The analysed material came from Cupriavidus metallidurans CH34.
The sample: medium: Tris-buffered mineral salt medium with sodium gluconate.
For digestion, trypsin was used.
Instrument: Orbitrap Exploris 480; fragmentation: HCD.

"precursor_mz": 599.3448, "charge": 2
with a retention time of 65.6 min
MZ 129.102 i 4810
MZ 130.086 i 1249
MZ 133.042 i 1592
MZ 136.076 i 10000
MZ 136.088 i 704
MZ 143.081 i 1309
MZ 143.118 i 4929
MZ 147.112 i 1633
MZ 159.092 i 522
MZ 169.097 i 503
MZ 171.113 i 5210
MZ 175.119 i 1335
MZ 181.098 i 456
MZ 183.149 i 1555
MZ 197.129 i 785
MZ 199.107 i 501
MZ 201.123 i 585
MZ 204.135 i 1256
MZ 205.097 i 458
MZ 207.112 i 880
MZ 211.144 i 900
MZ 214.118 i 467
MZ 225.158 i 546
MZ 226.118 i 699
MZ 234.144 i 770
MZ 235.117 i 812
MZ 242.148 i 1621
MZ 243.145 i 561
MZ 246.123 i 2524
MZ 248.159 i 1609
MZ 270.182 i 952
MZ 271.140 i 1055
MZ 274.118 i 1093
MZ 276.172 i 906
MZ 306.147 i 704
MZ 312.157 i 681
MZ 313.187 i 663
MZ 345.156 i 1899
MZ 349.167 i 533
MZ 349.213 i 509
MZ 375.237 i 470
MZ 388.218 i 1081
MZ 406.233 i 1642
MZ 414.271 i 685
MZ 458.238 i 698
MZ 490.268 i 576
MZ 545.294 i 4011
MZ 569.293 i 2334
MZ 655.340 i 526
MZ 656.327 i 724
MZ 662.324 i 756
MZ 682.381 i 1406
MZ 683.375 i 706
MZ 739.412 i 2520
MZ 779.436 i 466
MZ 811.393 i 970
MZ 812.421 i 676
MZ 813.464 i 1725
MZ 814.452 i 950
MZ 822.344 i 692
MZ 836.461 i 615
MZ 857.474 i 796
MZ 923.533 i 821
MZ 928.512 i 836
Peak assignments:
147.112: y1+
234.144: y2+
349.167: y3+
545.294: y5+
857.474: y8+
928.512: y9+
171.113: b2+
270.182: b3+
129.102: y1-H2O+
130.086: y1-NH3+
655.340: y6-H2O+
656.327: y6-NH3+
143.118: a2+
242.148: int. VAA
312.157: int. PVD
313.187: int. ALQ
Likeliest peptide: AVVAALQPVDSK (near certain, 99%)
Chemical formula: C53H92N14O17
Calculated monoisotopic mass: 1196.6765 Da
Error: -1.2 ppm
Intensity explained: 35%
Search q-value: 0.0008
From protein: Copper-binding protein (Rmet_0422, Q1LRB8)
Residues: 100-111
Organism: Cupriavidus metallidurans
Peptide ends: one end was not made by the enzyme
Residues whose order the peaks leave open: A1-V2, A5-Q7, P8-V9